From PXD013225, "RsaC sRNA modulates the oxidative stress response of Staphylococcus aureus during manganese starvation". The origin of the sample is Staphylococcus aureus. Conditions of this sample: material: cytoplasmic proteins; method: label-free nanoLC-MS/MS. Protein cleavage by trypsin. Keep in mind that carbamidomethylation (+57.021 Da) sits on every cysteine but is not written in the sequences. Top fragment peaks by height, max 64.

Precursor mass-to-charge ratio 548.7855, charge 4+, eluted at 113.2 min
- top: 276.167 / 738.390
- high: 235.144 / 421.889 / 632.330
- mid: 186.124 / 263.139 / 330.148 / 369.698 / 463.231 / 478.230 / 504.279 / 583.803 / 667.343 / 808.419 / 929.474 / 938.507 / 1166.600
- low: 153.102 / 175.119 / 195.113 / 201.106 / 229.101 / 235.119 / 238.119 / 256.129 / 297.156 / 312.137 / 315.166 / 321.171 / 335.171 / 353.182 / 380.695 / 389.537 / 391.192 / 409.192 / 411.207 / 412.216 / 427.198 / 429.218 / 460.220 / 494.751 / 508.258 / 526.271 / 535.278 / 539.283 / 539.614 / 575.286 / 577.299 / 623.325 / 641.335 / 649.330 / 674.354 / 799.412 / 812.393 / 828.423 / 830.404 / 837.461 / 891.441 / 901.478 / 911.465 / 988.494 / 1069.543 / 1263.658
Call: VYGKEPPGTPPMTVPHLDTR
Estimated confidence: 99%
Modified residues: none | Calculated mass: 2191.1096 Da | Precursor mass error: +1.5 ppm | Intensity explained: 88% | Cleavages seen: 15 of 19 | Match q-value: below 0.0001 | Observed mass: 2191.113 Da | Residues the ladder does not order: V1-Y2, G3-E5, P7-G8
Annotation: 175.119 y1 +R; 276.167 y2 +T; 391.192 y3 +D; 504.279 y4 +L; 641.335 y5 +H; 321.171 y5 2+; 738.390 y6 +P; 369.698 y6 2+; 837.461 y7 +V; 938.507 y8 +T; 1069.543 y9 +M; 535.278 y9 2+; 1166.600 y10 +P; 583.803 y10 2+; 389.537 y10 3+; 1263.658 y11 +P; 632.330 y11 2+; 421.889 y11 3+; 808.419 y15 2+; 539.283 y15 3+; 263.139 b2 +VY; 577.299 b5 +GKE; 674.354 b6 +P; 828.423 b8 +PG; 929.474 b9 +T; 901.478 b17 2+; 623.325 y5-H2O; 526.271 y9-H2O 2+; 575.286 y10-NH3 2+; 799.412 y15-H2O 2+; 911.465 b9-H2O; 235.144 a2; 186.124 int(GK); 195.113 int(PP); 201.106 int(PM-CO); 229.101 int(PM); 235.119 int(PH); 238.119 int(PGT-H2O); 256.129 int(PGT); 297.156 int(GKE-H2O); 312.137 int(PMT-H2O); 315.166 int(GKE); 330.148 int(PMT); 353.182 int(PPGT); 412.216 int(GKEP); 427.198 int(TPPM); 429.218 int(PMTV); 463.231 int(PHLD); 478.230 int(YGKE); 539.614 y15 3+ isotope